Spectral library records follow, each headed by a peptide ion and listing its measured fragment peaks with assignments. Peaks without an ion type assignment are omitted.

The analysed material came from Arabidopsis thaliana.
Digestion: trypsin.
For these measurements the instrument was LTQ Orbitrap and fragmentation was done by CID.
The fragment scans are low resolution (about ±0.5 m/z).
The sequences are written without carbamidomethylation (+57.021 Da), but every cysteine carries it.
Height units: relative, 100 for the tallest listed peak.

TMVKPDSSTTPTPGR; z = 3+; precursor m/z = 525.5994
233.04 ... 9.6 = b2
264.19 ... 28.0 = y5++
329.23 ... 8.1 = y3
460.25 ... 15.1 = b4
465.22 ... 16.8 = b9-H2O++
509.31 ... 83.1 = y5-H2O
515.79 ... 100.0 = b10-H2O++
671.98 ... 32.0 = y13++
947.44 ... 11.2 = b9
1048.45 ... 12.3 = b10
How sure: 0.99

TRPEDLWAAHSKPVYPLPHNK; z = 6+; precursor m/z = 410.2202
241.23 ... 9.1 = b2-NH3
258.17 ... 10.8 = b2
300.24 ... 3.6 = b5++
355.26 ... 2.1 = b3
440.88 ... 100.0 = b7-H2O++
520.66 ... 11.8 = y14+++ or b9++
582.60 ... 12.1 = y15+++
599.33 ... 7.1 = b5
600.30 ... 1.8 = b5 13C
How sure: 0.99